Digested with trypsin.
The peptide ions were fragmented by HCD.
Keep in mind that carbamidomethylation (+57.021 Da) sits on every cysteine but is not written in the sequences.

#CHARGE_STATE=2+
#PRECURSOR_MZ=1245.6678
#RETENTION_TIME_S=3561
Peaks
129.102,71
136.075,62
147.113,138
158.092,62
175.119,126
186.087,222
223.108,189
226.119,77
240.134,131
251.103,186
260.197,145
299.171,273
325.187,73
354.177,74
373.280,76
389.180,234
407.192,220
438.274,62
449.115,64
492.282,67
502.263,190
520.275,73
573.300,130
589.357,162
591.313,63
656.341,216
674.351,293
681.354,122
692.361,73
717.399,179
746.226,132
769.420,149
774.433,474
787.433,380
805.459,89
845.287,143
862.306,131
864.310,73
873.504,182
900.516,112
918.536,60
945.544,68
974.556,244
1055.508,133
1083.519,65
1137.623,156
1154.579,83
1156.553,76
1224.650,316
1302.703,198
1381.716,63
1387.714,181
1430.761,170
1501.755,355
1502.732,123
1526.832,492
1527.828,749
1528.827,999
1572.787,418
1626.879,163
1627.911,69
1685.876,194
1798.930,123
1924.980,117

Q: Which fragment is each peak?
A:
147.113  y1 +K
260.197  y2 +I
373.280  y3 +L
589.357  y5 +SE
774.433  y7 +GQ
873.504  y8 +V
974.556  y9 +T
1137.623  y10 +Y
1224.650  y11 +S
1387.714  y12 +Y
1501.755  y13 +N
1572.787  y14 +A
1685.876  y15 +I
251.103  b2 +SY
407.192  b4 +VG
520.275  b5 +I
591.313  b6 +A
692.361  b7 +T
918.536  b9 +LI
129.102  y1-H2O
389.180  b4-H2O
502.263  b5-H2O
573.300  b6-H2O
674.351  b7-H2O
787.433  b8-H2O
900.516  b9-H2O
223.108  a2
492.282  a5
158.092  int AN-CO
186.087  int AN
299.171  int IAN
136.075  imm Y

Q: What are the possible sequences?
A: SYVGIATLIANYSYTVGQSELIK
Est. probability: 0.99

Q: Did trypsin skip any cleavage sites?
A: No missed cleavages.

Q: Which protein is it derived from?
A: E3 ubiquitin-protein ligase HUWE1 (HUWE1, Q7Z6Z7), residues 2081 to 2103.

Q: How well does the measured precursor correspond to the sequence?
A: Referenced to the computed m/z of 1245.6600, the error is +6.3 ppm.

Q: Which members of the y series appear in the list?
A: y1, y2, y3, y5, y7, y8, y9, y10, y11, y12, y13, y14 and y15.